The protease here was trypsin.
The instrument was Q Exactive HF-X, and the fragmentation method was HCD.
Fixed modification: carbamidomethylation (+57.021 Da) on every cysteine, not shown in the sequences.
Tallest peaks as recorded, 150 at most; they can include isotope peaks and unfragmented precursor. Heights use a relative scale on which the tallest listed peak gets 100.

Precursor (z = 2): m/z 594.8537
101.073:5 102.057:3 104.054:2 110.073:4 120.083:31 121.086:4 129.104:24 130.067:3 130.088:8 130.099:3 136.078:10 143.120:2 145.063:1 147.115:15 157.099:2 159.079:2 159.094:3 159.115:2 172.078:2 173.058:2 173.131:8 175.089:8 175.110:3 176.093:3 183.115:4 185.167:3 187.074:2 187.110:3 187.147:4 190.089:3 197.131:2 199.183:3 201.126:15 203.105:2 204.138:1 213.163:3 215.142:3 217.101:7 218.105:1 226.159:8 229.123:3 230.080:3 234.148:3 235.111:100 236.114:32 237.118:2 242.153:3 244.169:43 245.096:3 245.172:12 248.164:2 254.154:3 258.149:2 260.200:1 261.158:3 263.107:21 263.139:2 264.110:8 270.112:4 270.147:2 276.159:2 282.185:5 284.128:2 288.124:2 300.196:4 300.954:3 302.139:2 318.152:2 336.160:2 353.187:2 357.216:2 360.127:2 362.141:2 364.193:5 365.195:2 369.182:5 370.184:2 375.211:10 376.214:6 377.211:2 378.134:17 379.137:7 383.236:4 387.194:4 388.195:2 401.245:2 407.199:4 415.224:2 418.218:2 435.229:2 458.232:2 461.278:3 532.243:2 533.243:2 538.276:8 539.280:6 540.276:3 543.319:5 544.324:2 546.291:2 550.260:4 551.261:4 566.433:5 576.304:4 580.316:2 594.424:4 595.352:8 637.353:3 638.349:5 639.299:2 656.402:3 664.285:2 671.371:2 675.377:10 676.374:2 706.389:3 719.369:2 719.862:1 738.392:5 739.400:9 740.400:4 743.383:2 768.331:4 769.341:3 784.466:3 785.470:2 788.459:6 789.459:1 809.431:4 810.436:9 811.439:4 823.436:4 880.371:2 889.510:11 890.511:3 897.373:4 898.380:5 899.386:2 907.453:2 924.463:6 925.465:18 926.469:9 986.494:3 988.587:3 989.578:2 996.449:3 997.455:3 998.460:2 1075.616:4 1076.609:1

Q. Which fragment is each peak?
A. {"147.12": "y1+", "261.16": "y2+", "461.28": "y4+", "576.30": "y5+", "675.38": "y6+", "788.46": "y7+", "889.51": "y8+", "988.59": "y9+", "1075.62": "y10+", "201.13": "b2+", "300.20": "b3+", "401.25": "b4+", "129.10": "y1-H2O+", "130.09": "y1-NH3+", "357.22": "y3-NH3+", "183.12": "b2-H2O+", "282.19": "b3-H2O+", "383.24": "b4-H2O+", "173.13": "a2+", "676.37": "y6+ isotope", "789.46": "y7+ isotope", "890.51": "y8+ isotope", "1076.61": "y10+ isotope"}

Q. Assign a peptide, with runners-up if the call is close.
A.
1. LSVTIVDSLNK, 0.99
Apparently also in the isolation window: DFDATVYMPK, 2+, precursor 593.78. Ions: y2+ 244.17, b2+ 263.11, y3+ 375.21, b3+ 378.13, y4+ 538.28, y6+ 738.39, y7+ 809.43, y8+ 924.46